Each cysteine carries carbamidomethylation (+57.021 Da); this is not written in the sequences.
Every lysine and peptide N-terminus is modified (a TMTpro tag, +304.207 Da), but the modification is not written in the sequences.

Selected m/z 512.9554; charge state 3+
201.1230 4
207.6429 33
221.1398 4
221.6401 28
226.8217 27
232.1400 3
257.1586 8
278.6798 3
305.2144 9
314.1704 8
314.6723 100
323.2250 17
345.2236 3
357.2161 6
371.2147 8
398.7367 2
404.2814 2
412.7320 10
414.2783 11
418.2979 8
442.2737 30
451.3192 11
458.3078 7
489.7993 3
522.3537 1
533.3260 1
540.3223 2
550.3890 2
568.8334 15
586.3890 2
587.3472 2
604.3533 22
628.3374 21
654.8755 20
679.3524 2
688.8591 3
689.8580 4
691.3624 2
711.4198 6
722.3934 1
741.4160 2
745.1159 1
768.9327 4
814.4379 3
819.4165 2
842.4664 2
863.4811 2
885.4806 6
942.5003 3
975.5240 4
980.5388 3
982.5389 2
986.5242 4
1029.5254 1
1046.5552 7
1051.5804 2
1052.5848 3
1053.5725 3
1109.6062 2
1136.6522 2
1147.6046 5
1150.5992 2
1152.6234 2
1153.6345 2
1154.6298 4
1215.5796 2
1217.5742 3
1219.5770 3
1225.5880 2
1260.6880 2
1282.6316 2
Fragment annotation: 451.3192 = y1, 442.2737 = b1, 221.6401 = b1++, 257.1586 = b2++, 628.3374 = b3, 314.6723 = b3++, 741.4160 = b4, 371.2147 = b4++, 414.2783 = a1, 768.9327 = prec++, 305.2144 = intact tag
Top candidate: HADLDTEK
Confidence: 80%
Other contenders: none found

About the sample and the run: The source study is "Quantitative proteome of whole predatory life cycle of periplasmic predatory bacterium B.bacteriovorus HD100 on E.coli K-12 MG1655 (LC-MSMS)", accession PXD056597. The sample under study is from Bdellovibrio bacteriovorus HD100. Sample conditions: strain: HD100 and K-12 MG1655; material: cell pellet; genotype: wild type; medium: Ca/HEPES buffer. The digestion used trypsin. The experiment used Orbitrap Fusion Lumos as its mass spectrometer.